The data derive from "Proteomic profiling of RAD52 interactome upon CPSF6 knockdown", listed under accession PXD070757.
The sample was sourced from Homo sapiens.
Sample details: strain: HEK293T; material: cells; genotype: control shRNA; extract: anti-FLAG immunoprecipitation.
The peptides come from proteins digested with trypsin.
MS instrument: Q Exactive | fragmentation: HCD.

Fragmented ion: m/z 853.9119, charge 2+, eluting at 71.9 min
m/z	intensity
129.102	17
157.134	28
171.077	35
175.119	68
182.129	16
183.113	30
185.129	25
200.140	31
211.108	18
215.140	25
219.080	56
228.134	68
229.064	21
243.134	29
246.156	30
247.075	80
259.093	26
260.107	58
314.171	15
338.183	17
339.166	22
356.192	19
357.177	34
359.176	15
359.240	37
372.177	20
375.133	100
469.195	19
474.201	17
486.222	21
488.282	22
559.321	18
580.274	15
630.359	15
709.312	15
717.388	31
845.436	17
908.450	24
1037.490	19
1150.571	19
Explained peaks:
y1: 175.119
y4: 580.274
y5: 709.312
y7: 908.450
y8: 1037.490
y9: 1150.571
b2: 228.134
b3: 357.177
b4: 486.222
b3-H2O: 339.166
a2: 200.140
internal EAL: 314.171
internal LEE: 372.177
Peptide: (+43.01)-ALEEALEAKEEFER
Estimated confidence: 0.55